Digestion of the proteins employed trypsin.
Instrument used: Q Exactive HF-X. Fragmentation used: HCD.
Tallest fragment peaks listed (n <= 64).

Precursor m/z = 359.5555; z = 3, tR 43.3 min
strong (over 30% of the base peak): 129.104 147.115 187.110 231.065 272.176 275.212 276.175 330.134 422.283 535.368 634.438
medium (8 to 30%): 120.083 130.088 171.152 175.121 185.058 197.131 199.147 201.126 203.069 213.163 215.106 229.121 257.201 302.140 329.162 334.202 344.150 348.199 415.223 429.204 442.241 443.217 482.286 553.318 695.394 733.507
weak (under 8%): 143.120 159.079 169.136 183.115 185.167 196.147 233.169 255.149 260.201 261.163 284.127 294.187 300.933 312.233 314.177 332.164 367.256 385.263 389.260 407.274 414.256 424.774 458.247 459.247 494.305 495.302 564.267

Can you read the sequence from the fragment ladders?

Precursor m/z 359.5555, charge 3+, neutral mass 1075.645 Da.

y series, reading in from the C-terminus, initial value water plus a proton (19.018):
y1 147.115: +128.097 = K
y2 275.212: +128.097 = K
y3 422.283: +147.071 = F
y4 535.368: +113.085 = L/I
y5 634.438: +99.070 = V
y6 733.507: +99.069 = V
Going from the last y ion to the whole peptide (MH+): 343.14 = an open gap

Beginning at a proton (1.007), read the b ions from the N-terminus:
b2 229.121: +228.114 = a gap that fits D + L/I, or E + V (order open)
b3 344.150: +115.029 = D
b4 443.217: +99.067 = V

That gives (228.114 Da)DVVLFKK; these steps do not settle the rest. Any L could be I.

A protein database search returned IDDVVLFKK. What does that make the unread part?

ID weighs 228.111, for the gap of 228.114.
Its calculated mass is 1075.628 Da, and the precursor gives 1075.645.

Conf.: very high
Ion assignments:
  120.083 F immonium
  129.104 y1-18
  130.088 y1-17
  147.115 y1
  201.126 a2
  229.121 b2
  257.201 y2-18
  275.212 y2
  312.233 internal VVL
  314.177 internal DVV
  330.134 internal DDV
  344.150 b3
  367.256 y6^2
  389.260 internal LFK
  415.223 a4
  422.283 y3
  424.774 y7^2
  429.204 internal DDVV
  443.217 b4
  482.286 y8^2
  535.368 y4
  634.438 y5
  733.507 y6